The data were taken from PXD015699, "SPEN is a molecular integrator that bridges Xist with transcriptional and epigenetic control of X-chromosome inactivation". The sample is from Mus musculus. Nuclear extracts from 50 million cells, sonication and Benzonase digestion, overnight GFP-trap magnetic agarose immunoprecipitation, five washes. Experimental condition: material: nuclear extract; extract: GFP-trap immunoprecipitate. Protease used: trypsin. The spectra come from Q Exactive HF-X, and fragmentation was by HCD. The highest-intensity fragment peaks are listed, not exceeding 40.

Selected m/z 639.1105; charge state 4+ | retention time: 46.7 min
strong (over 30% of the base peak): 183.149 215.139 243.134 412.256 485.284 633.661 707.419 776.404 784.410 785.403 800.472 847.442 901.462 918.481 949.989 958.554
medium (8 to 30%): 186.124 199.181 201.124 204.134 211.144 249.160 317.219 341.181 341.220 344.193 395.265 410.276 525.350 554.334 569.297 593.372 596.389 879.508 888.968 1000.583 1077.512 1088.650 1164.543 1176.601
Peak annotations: {"186.12": "b(2)+", "204.13": "y(2)+", "317.22": "y(3)+", "707.42": "y(13)++", "800.47": "y(15)++", "879.51": "y(17)++", "958.55": "y(9)+"}
Proposed peptides: {"GKPQNLSASASVLDVKAKDEVVLGK": "90%"}
Modified residues: none; Monoisotopic mass: 2552.4174 Da; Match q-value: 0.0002; Source protein: Sal-like protein 4 (Sall4, Q8BX22); Position in protein: 362-386; Precursor neutral mass: 2552.413 Da; Order not shown by the fragments: G1-K2, P3-A8, S9-A10, S11-V12, L13-K16, A17-V22, G24-K25